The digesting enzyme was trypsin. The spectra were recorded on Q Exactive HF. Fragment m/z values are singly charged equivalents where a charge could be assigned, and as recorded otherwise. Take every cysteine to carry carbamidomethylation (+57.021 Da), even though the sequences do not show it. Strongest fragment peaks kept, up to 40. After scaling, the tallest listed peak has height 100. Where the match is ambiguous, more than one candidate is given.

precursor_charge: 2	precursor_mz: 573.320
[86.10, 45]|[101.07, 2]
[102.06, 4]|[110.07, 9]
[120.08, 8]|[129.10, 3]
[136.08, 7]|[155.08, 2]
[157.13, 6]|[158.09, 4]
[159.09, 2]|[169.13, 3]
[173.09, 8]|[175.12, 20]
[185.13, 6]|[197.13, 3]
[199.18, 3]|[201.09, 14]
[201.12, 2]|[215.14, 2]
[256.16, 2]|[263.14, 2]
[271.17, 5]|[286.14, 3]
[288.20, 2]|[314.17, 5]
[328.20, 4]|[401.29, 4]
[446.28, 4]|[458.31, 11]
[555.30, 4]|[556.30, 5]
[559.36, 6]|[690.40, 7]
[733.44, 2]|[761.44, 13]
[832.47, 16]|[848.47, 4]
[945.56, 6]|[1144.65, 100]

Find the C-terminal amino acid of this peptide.
Arginine, R.

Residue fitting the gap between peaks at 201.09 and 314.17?
The distance between the peaks is 113.08, which fits the residue mass of leucine or isoleucine (L/I), 113.08.

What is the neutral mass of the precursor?
Using (m/z − 1.00728) × 2, the mass is 1144.625 Da.

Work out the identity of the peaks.
175.12 = y1 +R; 288.20 = y2 +L; 446.28 = y4 +SA; 559.36 = y5 +L; 690.40 = y6 +M; 761.44 = y7 +A; 832.47 = y8 +A; 945.56 = y9 +I; 201.09 = b2 +AE; 314.17 = b3 +I; 158.09 = y1-NH3; 271.17 = y2-NH3; 173.09 = a2; 157.13 = int. IA-CO; 185.13 = int. IA; 201.12 = int. LS; 86.10 = immonium L/I; 102.06 = immonium E

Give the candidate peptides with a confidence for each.
AEIAAMLSALR
Match confidence: 99%

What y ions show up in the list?
y1, y2, y4, y5, y6, y7, y8 and y9.

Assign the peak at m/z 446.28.
At m/z 446.28 the ion is y4, which denotes the last 4 residues (SALR), charge 1+.